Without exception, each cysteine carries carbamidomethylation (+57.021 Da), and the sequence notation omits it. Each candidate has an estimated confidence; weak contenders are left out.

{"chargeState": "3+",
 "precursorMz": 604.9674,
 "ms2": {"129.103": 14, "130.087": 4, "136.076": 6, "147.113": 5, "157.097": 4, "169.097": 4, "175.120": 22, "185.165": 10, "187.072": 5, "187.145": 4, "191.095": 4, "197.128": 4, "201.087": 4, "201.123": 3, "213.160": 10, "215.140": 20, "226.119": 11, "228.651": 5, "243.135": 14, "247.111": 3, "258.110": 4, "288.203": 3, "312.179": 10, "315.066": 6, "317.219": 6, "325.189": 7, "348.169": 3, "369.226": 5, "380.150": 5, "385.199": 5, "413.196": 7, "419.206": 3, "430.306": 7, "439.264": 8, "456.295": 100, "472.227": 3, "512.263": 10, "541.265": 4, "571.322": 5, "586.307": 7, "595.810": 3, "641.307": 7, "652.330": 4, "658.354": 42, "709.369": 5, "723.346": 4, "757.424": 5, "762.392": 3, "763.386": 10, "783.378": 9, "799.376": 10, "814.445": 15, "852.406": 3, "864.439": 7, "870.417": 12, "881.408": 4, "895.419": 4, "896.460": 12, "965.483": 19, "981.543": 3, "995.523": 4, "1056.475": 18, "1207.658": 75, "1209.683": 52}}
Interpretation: FAGHVETGAEGVSDPAIR (confident)
Elemental formula: C78H121N23O27
Theoretical neutral mass: 1811.8802 Da
Mass error: +0.1 ppm
Matched intensity: 40%
Backbone bonds with an ion: 12 of 17
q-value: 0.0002
Protein match: phospholipase C (plcN1, A0ABY3YUT3)
Organism: Streptomyces rimosus
Residues the ladder does not order: F1-H4, T7-G8, P15-A16
Peak identities: 175.120 [y1] | 228.651 [y4 2+] | 258.110 [int(GAE)] | 288.203 [y2] | 385.199 [a4] | 413.196 [b4] | 439.264 [y4-NH3] | 456.295 [y4] | 512.263 [b5] | 571.322 [y5] | 641.307 [b6] | 658.354 [y6] | 757.424 [y7] | 799.376 [b8] | 814.445 [y8] | 852.406 [b9-H2O] | 870.417 [b9] | 1056.475 [b11]

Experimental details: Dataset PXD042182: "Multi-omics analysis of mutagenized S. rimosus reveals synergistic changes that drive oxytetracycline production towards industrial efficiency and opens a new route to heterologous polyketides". Derived from Streptomyces rimosus subsp. rimosus. The sample: material: cells. Cleaved with trypsin. The mass spectrometer used for acquisition was Q Exactive HF. Charge deconvolution was applied to those fragments whose charge was readable.